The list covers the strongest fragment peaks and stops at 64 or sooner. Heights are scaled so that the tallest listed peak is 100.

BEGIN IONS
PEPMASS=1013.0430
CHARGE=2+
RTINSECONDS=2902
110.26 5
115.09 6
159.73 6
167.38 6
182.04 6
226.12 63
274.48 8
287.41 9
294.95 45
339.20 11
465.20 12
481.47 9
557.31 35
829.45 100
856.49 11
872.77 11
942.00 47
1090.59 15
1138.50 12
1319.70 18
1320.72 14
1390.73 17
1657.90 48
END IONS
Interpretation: AAPQPGLATQAYSLVGPEVR 90%
PTMs: none | Molecular formula: C90H145N25O28 | Theoretical neutral mass: 2024.0691 Da | Intensity explained: 72% | Protein: CXADR-like membrane protein (CLMP, Q9H6B4) | Organism: Homo sapiens | Neutral mass: 2024.071 Da | Stretches of unproven order: P3-Q4, P5-L7, T9-Q10, A11-Y12, S13-V15, G16-R20
Peak identities: 557.31 = y5, 856.49 = y8, 1090.59 = y10, 1319.70 = y12, 1390.73 = y13, 1657.90 = y16, 829.45 = y16^2, 942.00 = y18^2, 115.09 = a2, 226.12 = internal PQ, 339.20 = internal PGLA

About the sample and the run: Sample: Homo sapiens. Fragmentation: HCD.